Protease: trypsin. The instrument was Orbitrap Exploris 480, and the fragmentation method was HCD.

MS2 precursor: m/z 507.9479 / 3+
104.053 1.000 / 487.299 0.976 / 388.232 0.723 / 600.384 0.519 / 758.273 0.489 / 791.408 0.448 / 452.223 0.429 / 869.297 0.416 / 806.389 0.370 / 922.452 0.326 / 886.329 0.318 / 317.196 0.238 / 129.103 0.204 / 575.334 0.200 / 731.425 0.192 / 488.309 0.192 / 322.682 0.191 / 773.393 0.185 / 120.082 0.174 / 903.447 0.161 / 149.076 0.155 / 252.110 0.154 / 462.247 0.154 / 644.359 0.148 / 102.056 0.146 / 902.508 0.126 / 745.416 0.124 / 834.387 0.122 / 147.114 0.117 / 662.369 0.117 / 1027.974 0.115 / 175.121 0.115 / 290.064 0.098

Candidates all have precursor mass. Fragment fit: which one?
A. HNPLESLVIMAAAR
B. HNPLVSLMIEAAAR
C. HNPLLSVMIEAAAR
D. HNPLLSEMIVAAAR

D, i.e. HNPLLSEMIVAAAR. In terms of matched b and y ions, the counts are 7 for A, 5 for B, 7 for C and 12 for D.

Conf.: 0.99
Peak assignments: y1 at 175.12, y3 at 317.20, y4 at 388.23, y5 at 487.30, y6 at 600.38, y7 at 731.43, b2 at 252.11, b4 at 462.25, b5 at 575.33, b6 at 662.37, b7 at 791.41, b8 at 922.45, b6-H2O at 644.36, b6-H2O(2+) at 322.68, b7-H2O at 773.39, Imm-E at 102.06, Imm-M at 104.05